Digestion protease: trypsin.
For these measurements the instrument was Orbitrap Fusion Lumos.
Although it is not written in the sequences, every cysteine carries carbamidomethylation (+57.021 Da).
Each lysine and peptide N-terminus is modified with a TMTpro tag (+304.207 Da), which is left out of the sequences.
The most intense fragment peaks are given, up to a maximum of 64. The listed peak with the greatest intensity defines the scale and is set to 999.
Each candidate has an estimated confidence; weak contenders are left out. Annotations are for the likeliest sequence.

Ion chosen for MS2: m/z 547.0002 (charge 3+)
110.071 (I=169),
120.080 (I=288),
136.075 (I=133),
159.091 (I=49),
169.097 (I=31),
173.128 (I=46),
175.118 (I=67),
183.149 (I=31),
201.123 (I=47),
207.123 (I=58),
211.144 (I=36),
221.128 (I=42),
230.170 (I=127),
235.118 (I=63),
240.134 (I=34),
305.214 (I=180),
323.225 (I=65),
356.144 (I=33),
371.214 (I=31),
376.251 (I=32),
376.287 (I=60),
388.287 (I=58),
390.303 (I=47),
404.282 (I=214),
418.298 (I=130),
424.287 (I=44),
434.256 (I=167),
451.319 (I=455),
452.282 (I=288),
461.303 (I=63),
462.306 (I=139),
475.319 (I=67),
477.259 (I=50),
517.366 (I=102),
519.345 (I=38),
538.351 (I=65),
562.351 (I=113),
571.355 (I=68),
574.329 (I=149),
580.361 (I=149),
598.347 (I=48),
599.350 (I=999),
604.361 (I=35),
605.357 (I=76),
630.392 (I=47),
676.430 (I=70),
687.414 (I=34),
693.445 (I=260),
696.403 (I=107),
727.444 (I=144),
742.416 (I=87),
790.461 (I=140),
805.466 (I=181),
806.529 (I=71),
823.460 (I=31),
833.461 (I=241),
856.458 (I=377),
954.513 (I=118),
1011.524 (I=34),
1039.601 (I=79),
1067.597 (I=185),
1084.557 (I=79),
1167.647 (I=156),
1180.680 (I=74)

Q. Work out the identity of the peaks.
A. y1 +K = 451.319, y2 +E = 580.361, y3 +L = 693.445, y4 +I = 806.529, b1 +F = 452.282, b2 +F = 599.350, b3 +P = 696.403, b4 +H = 833.461, y2-H2O = 562.351, a1 = 424.287, a2 = 571.355, a4 = 805.466, int(PH-CO) = 207.123, int(PH) = 235.118, imm H = 110.071, imm F = 120.080, whole tag = 305.214

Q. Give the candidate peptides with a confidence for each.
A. FFPHILEK (confident)